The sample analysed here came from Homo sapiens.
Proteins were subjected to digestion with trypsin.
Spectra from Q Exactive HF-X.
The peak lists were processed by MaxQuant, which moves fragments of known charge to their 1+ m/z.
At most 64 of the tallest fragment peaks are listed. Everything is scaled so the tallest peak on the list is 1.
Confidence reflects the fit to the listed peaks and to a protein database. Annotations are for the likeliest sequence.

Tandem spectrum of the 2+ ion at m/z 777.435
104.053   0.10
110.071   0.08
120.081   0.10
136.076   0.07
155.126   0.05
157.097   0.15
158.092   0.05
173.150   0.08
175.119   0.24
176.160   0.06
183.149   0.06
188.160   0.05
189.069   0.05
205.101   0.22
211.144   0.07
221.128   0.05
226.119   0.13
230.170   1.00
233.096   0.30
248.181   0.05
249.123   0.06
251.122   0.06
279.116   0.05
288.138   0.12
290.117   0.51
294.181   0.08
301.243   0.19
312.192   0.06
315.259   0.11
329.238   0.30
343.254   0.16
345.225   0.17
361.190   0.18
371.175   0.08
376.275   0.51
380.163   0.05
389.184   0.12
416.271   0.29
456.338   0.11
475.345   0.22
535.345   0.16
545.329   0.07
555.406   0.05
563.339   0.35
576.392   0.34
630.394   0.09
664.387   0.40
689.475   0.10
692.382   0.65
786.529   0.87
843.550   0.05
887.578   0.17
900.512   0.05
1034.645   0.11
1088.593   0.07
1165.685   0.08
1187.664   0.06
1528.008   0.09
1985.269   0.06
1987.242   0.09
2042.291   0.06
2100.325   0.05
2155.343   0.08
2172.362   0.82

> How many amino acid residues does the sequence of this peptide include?
Length: 12 residues.

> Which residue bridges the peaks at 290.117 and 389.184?
Delta = 99.067; match: valine (V) (residue mass 99.068).

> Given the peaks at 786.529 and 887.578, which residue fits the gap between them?
The gap equals 101.049 and corresponds to threonine (T), which has a residue mass of 101.048.

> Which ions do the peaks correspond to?
376.275 = y(1), 475.345 = y(2), 576.392 = y(3), 689.475 = y(4), 786.529 = y(5), 887.578 = y(6), 1034.645 = y(7), 1165.685 = y(8), 233.096 = b(2), 290.117 = b(3), 389.184 = b(4), 371.175 = b(4)-H2O, 205.101 = a(2), 361.190 = a(4), 288.138 = internal-MGV, 294.181 = internal-TPL-H2O, 312.192 = internal-TPL, 380.163 = internal-MFT, 104.053 = M immonium, 120.081 = F immonium, 230.170 = cleaved tag

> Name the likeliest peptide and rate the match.
TMGVMFTPLTVK[TMT6plex], 0.99